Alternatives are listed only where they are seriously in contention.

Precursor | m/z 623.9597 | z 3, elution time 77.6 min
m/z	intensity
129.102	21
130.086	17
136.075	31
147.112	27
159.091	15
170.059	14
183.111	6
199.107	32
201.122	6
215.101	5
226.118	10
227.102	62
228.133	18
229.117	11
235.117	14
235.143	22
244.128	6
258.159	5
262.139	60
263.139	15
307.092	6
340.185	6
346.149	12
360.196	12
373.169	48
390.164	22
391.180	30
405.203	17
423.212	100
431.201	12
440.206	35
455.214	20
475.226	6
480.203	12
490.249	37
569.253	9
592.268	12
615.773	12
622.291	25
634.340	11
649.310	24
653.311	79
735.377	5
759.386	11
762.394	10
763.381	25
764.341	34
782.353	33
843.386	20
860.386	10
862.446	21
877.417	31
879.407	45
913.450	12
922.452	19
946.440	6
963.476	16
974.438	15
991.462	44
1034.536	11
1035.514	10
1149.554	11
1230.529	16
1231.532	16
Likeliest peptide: WVHPEIDNPEYVEDK (firm, 99%)
Chemical formula: C85H120N20O28
Monoisotopic mass: 1868.8581 Da
Error: -0.4 ppm
Explained intensity: 73%
Bond coverage: 11 of 14
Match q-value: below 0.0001
Organism: Mytilus edulis
Residues whose order the peaks leave open: W1-H3, P4-E5
Labelled peaks: [(423.212, "b(3)"), (653.311, "y(5)"), (227.102, "PE internal"), (262.139, "y(2)"), (373.169, "y(3)-H2O"), (879.407, "y(7)"), (991.462, "b(8)"), (490.249, "y(4)"), (440.206, "y(7) 2+"), (764.341, "y(6)-H2O"), (782.353, "y(6)"), (199.107, "PE-CO internal"), (136.075, "immonium Y"), (877.417, "b(7)"), (391.180, "y(3)"), (147.112, "y(1)"), (649.310, "b(5)"), (235.143, "YV-CO internal"), (390.164, "PEY internal"), (129.102, "y(1)-H2O"), (455.214, "PEID internal"), (130.086, "y(1)-NH3"), (405.203, "b(3)-H2O"), (974.438, "b(8)-NH3"), (263.139, "YV internal"), (159.091, "immonium W"), (235.117, "HP internal"), (431.201, "y(7)-H2O 2+"), (229.117, "ID internal"), (762.394, "b(6)"), (569.253, "PEIDN internal"), (201.122, "ID-CO internal"), (244.128, "y(2)-H2O"), (340.185, "PEI internal"), (258.159, "a(2)")]
Likely also present: VDATVETSLGEK, 2+, precursor 624.82. Ions: b(2) 215.101, y(6) 634.340, y(7) 763.381, y(8) 862.446, y(10) 1034.536, y(11) 1149.554

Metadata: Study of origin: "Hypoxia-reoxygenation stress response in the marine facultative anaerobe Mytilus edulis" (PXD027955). Sample from Mytilus edulis. The study tests how isolated mitochondria of the blue mussel respond to acute hypoxia-reoxygenation stress (10 min anoxia then 15 min reoxygenation) compared with normoxic controls. Enriched mitochondrial phosphoproteins were analysed by label-free LC-MS/MS in five biological replicates per condition. Sample conditions: material: digestive gland mitochondria; extract: phosphoprotein enrichment; treatment: normoxic control. Peptides were generated by digestion with trypsin. The spectra were recorded on Q Exactive.